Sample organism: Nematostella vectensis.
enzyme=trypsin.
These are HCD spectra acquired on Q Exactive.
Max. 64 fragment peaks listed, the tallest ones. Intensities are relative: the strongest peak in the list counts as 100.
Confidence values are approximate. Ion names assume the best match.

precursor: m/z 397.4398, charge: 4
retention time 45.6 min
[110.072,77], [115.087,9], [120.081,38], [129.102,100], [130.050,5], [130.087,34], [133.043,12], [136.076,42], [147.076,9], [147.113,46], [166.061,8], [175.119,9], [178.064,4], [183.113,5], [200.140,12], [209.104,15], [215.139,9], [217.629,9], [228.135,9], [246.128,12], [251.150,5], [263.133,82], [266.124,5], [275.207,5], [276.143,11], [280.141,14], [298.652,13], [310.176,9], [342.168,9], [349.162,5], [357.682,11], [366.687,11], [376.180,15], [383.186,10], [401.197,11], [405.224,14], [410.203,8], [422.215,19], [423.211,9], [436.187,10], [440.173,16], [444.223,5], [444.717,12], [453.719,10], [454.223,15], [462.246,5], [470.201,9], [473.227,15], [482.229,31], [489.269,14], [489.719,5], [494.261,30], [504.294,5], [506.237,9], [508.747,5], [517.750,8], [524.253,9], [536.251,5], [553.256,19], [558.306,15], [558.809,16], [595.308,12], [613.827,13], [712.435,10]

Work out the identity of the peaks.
{"y1+": 147.11, "y2+": 310.18, "y4+": 494.26, "y5+": 595.31, "y6++": 366.69, "y7++": 410.20, "y8++": 453.72, "y9++": 482.23, "y10++": 517.75, "b3+": 280.14, "b4+": 440.17, "b5+": 553.26, "y1-H2O+": 129.10, "y1-NH3+": 130.09, "y2-NH3++": 147.08, "y6-H2O++": 357.68, "y7-H2O++": 401.20, "y8-H2O++": 444.72, "y9-H2O++": 473.23, "y10-H2O++": 508.75, "a2+": 115.09, "internal-AH": 209.10, "imm. H": 110.07, "imm. C(cam)": 133.04, "imm. Y": 136.08}

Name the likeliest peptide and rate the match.
AAHC[+57.0215]IAGSSHTPSYK (secure)

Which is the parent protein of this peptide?
Peptidase S1 domain-containing protein (NEMVEDRAFT_v1g170524, A7SGX1), residues 51 to 65.

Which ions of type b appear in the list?
b3, b4 and b5.

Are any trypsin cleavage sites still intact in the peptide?
No, none.